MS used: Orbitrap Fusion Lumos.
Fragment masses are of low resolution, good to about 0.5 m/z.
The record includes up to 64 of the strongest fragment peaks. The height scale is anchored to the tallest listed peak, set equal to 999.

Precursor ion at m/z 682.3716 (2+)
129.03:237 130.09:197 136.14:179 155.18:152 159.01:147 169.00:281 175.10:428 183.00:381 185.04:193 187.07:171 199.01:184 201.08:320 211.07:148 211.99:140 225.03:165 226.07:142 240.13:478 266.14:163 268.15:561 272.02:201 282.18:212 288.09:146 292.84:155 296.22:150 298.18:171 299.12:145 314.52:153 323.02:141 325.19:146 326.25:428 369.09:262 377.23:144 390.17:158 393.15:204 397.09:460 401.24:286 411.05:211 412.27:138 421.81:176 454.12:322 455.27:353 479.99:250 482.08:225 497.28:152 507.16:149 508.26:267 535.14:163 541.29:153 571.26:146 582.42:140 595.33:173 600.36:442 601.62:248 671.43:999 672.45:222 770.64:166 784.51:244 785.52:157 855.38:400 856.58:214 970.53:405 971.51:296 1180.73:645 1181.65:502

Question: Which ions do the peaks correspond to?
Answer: 175.10 y1, 288.09 y2, 401.24 y3, 600.36 y5, 671.43 y6, 784.51 y7, 855.38 y8, 970.53 y9, 582.42 y5-H2O, 183.00 b2-H3PO4, 296.22 b3-H3PO4, 595.33 b6-H3PO4, 672.45 y6 isotope, 785.52 y7 isotope, 971.51 y9 isotope

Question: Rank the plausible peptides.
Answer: LS(ph)IDAIAAQLLR, 0.99